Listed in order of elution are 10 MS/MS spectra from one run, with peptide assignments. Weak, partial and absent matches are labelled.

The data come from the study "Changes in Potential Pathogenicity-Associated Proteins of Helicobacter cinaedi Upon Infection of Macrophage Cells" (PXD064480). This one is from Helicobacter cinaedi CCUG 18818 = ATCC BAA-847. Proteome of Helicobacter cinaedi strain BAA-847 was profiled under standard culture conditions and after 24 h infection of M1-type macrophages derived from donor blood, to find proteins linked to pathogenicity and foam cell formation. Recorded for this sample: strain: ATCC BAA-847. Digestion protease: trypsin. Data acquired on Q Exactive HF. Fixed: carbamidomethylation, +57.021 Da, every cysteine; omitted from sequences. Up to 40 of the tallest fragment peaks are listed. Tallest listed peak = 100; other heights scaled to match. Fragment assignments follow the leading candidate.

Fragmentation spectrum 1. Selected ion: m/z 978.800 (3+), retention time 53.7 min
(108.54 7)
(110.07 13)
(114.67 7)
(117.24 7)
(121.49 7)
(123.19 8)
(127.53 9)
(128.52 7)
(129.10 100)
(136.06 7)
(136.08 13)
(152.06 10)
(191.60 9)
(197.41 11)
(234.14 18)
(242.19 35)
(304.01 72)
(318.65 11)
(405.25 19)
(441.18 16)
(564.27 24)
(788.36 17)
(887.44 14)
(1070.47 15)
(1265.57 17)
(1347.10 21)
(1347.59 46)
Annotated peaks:
129.10,y1-H2O
242.19,b2
564.27,y5
1347.10,y24 2+
405.25,b3
234.14,y2
1265.57,y23 2+
788.36,y7
441.18,internal-YYN
110.07,immonium H
136.08,immonium Y
Leading candidate: LKYYNLSESHAHTLDSSSLSHSQDSK
Conf.: low

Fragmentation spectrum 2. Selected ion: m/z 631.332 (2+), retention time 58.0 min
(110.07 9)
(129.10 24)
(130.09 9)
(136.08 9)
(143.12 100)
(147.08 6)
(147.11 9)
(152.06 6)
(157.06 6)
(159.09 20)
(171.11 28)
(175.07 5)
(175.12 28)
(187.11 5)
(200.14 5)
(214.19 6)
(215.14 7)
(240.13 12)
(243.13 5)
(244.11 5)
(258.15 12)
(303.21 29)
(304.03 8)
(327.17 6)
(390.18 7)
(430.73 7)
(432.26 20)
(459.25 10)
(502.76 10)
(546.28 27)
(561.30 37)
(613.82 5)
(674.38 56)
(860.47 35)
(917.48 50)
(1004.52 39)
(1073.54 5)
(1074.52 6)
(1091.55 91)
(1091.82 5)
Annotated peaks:
143.12,a2
1091.55,y9
674.38,y5
917.48,y7
1004.52,y8
561.30,y4
860.47,y6
303.21,y2
175.12,y1
171.11,b2
546.28,y9 2+
159.09,immonium W
432.26,y3
240.13,b3-H2O
258.15,b3
502.76,y8 2+
459.25,y7 2+
430.73,y6 2+
215.14,internal-LE-CO
1074.52,y9-NH3
157.06,internal-SS-H2O
147.08,internal-SS-CO
327.17,b4-H2O
1073.54,y9-H2O
244.11,internal-GW
175.07,internal-SS
243.13,internal-LE
Leading candidate: GISSGWLEEKR
Conf.: very high

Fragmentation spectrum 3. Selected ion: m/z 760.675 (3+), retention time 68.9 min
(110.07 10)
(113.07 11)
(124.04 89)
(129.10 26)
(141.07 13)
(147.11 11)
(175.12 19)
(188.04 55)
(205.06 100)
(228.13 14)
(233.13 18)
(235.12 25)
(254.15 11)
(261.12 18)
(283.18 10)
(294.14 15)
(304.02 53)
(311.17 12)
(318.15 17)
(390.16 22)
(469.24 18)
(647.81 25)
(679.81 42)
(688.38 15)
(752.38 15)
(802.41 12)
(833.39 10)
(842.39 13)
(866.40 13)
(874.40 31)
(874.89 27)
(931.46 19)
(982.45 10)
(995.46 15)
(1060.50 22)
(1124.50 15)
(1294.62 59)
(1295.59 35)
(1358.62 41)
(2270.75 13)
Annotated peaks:
205.06,b2
1294.62,y11-CH4SO
679.81,y11 2+
1358.62,y11
874.40,y14 2+
647.81,y11-CH4SO 2+
390.16,internal-PYE
931.46,y8-CH4SO
175.12,y1
469.24,b6-CH4SO
318.15,b3
752.38,y6
995.46,y8
1124.50,y9
688.38,y6-CH4SO
228.13,internal-LGG
141.07,b2-CH4SO
842.39,y14-CH4SO 2+
311.17,b4-CH4SO
254.15,b3-CH4SO
110.07,immonium H
Leading candidate: GM(ox)LGGTPYEPHEENPM(ox)LGYR
Conf.: high

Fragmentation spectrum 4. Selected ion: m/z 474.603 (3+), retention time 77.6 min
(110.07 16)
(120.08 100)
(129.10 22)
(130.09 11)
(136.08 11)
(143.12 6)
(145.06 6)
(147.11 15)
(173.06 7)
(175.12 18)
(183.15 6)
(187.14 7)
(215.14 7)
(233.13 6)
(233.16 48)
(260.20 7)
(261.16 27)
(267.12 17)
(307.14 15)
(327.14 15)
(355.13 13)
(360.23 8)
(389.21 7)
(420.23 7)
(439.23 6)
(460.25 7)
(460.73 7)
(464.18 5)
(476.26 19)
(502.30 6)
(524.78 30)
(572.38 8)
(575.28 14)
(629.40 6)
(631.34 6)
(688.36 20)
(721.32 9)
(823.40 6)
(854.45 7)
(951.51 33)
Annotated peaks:
120.08,immonium F
233.16,a2
951.51,y7
524.78,y8 2+
261.16,b2
129.10,y1-H2O
476.26,y7 2+
147.11,y1
136.08,immonium Y
130.09,y1-NH3
854.45,y6
Leading candidate: FIIPPYQRPYK
Conf.: very high

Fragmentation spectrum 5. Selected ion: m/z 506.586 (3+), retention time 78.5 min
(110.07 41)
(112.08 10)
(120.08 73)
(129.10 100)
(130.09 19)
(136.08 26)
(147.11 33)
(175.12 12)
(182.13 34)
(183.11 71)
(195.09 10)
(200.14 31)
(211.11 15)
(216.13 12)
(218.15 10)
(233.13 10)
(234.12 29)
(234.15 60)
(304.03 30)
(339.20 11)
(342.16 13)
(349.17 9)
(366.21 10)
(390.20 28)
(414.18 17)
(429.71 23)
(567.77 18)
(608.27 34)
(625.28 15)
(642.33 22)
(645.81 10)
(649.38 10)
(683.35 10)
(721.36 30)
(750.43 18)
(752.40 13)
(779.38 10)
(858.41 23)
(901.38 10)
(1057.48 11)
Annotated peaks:
129.10,y1-H2O
120.08,immonium F
234.15,y2
110.07,immonium H
608.27,y5
147.11,y1
200.14,a2
721.36,y6
390.20,b7-H2O 2+
429.71,y7 2+
858.41,y7
642.33,b6-H2O
130.09,y1-NH3
567.77,y9 2+
414.18,internal-FEH
211.11,b2-NH3
216.13,y2-H2O
645.81,y11 2+
779.38,b7-H2O
366.21,b4-H2O
349.17,y3
Leading candidate: QVGVFEHLMQDSK
Conf.: very high

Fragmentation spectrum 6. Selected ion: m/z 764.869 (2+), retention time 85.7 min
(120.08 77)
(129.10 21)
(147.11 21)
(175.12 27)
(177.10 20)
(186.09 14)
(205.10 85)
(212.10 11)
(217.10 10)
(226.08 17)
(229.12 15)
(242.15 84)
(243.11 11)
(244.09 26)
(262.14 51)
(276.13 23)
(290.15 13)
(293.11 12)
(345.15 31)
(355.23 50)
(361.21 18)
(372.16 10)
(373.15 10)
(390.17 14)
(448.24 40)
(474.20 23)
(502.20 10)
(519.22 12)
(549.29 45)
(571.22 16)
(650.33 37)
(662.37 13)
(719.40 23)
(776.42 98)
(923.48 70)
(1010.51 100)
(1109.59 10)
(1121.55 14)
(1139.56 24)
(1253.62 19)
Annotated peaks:
1010.51,y10
776.42,y8
205.10,b2
120.08,immonium F
923.48,y9
262.14,y2
549.29,y5
448.24,y4
244.09,internal-NE
1139.56,y11
276.13,b3
147.11,y1
129.10,y1-H2O
177.10,a2
1253.62,y12
361.21,y3
226.08,internal-NE-H2O
1121.55,y11-H2O
186.09,internal-AN
390.17,b4
662.37,y6
519.22,b5
243.11,internal-GAN
502.20,b5-NH3
373.15,b4-NH3
Leading candidate: FGANESFGGLTSVDK
Conf.: very high

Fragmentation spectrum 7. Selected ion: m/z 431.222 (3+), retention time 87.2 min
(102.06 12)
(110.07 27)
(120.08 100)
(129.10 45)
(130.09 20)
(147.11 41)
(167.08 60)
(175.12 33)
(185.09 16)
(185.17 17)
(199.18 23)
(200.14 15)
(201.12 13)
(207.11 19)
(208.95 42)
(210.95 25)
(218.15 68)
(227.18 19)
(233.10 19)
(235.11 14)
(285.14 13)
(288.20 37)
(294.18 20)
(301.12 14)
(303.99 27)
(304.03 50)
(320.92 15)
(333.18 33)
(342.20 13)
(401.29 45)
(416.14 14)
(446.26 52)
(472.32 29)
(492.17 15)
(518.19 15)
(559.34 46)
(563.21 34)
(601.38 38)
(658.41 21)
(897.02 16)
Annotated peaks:
120.08,immonium F
218.15,y2
446.26,y4
559.34,y5
129.10,y1-H2O
147.11,y1
563.21,b5
333.18,y3
658.41,y6
130.09,y1-NH3
200.14,y2-H2O
492.17,b4
416.14,internal-DDNA
235.11,a2
201.12,y2-NH3
342.20,internal-ILD
Leading candidate: FDDNAAVILDAK
Conf.: very high

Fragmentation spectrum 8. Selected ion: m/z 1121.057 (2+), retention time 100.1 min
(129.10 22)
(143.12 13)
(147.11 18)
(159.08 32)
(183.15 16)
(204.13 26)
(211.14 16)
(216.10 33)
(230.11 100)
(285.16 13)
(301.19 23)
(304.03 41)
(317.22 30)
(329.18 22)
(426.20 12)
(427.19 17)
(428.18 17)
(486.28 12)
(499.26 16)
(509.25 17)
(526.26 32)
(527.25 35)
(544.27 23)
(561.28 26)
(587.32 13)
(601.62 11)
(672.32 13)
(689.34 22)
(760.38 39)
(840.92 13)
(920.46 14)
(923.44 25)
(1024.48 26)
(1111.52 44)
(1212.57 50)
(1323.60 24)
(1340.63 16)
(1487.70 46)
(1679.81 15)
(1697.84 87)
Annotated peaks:
230.11,b3
1697.84,y15
1212.57,y11
1487.70,y13
1111.52,y10
760.38,y7
527.25,b6-NH3
216.10,internal-NT
159.08,b2
526.26,b6-H2O
317.22,y3
204.13,y2
561.28,y5
1024.48,y9
923.44,y8
1323.60,y12-NH3
544.27,b6
301.19,a4
689.34,y6
129.10,y1-H2O
329.18,b4
147.11,y1
1340.63,y12
211.14,internal-PI
183.15,internal-PI-CO
1679.81,y15-H2O
840.92,y15-NH3 2+
672.32,y6-NH3
285.16,internal-AVN
426.20,b5-NH3
Leading candidate: TGAVNTPIFQTSTYAQDELGK
Conf.: very high

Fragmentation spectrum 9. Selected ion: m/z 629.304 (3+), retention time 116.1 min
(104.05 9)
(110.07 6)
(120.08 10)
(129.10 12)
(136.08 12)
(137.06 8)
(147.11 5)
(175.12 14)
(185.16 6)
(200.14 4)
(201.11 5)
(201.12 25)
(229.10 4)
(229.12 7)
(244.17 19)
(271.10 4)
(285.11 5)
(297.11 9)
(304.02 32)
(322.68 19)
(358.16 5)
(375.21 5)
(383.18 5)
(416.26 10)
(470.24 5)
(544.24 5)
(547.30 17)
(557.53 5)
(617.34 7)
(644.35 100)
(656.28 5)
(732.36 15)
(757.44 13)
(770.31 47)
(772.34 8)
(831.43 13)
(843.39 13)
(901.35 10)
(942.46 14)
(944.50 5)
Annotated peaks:
644.35,y5
201.12,a2
322.68,y5 2+
547.30,y4
175.12,y1
757.44,y6
416.26,y3
104.05,immonium M
229.12,b2
470.24,internal-PMIQ
383.18,internal-PPGM
Leading candidate: DLPPGMSANDMLPMIQR
Conf.: high

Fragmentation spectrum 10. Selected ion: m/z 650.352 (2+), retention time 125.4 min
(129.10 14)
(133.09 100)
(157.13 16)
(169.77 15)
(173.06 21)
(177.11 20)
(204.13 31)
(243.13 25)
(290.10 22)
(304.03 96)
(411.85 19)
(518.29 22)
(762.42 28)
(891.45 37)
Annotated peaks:
891.45,y8
204.13,y2
762.42,y7
518.29,y5
129.10,y1-H2O
Leading candidate: (pyro)-QIALELMSNIGK
Conf.: high